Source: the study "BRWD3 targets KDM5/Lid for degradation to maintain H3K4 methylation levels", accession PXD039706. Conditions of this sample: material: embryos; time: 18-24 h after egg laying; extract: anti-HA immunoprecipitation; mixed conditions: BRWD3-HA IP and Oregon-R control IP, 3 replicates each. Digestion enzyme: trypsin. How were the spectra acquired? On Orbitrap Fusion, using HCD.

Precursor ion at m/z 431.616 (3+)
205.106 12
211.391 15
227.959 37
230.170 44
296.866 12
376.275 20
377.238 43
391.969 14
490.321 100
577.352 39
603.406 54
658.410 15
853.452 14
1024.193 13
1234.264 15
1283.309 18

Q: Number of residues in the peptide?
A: Peptide length = 7 residues.

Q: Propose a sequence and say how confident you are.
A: [TMT6plex]-FILLSNK[TMT6plex] (0.95)

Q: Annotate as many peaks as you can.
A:
ion	m/z
intact tag	230.170
y1	376.275
b1	377.238
b2	490.321
y3	577.352
b3	603.406

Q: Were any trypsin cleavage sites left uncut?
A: Missed sites: 0.

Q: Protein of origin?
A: Unconventional myosin IC (Myo61F, Q23979), residues 914 to 920 (other genes whose proteins hold it: 1).